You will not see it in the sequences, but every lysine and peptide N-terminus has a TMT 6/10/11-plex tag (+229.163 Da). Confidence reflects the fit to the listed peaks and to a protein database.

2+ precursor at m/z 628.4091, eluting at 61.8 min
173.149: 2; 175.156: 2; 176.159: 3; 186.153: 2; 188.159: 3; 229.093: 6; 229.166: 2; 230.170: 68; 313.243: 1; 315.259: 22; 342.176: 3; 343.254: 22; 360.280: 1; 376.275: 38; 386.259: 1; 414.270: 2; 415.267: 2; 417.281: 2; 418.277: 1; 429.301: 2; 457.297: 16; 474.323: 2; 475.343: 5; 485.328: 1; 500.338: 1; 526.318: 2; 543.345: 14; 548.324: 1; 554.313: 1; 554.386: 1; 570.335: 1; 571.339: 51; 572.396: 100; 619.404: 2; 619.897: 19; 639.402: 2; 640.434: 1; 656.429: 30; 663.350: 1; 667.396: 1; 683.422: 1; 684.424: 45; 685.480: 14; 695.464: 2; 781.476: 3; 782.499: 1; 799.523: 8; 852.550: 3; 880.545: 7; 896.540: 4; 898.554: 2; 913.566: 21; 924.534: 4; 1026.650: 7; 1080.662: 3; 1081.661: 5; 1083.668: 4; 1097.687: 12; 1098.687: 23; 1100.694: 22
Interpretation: INNLPVK - 0.99
Elemental formula: C52[13C]8H104N12[15N]2O14; Calculated mass: 1254.8066 Da; Mass error: -2.3 ppm; Intensity explained: 80%; Neutral mass: 1254.804 Da; Order not shown by the fragments: none
Fragment annotation:
m/z 572.396: y3
m/z 230.170: intact tag
m/z 571.339: b3
m/z 684.424: b4
m/z 376.275: y1
m/z 656.429: a4
m/z 343.254: b1
m/z 315.259: a1
m/z 913.566: y6
m/z 619.897: parent-NH3 2+
m/z 457.297: b2
m/z 543.345: a3
m/z 685.480: y4
m/z 799.523: y5
m/z 880.545: b6
m/z 229.093: internal-NN
m/z 475.343: y2
m/z 896.540: y6-NH3
m/z 781.476: b5
m/z 342.176: internal-NNL
m/z 852.550: a6
m/z 429.301: a2
m/z 619.404: parent-H2O 2+
m/z 554.386: y3-H2O
m/z 667.396: b4-NH3
m/z 782.499: y5-NH3
m/z 554.313: b3-NH3

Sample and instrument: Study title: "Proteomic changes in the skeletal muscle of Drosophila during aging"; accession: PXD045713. The analysed material came from Drosophila melanogaster. Peptides were generated by digestion with trypsin. Setup: Orbitrap Fusion, HCD.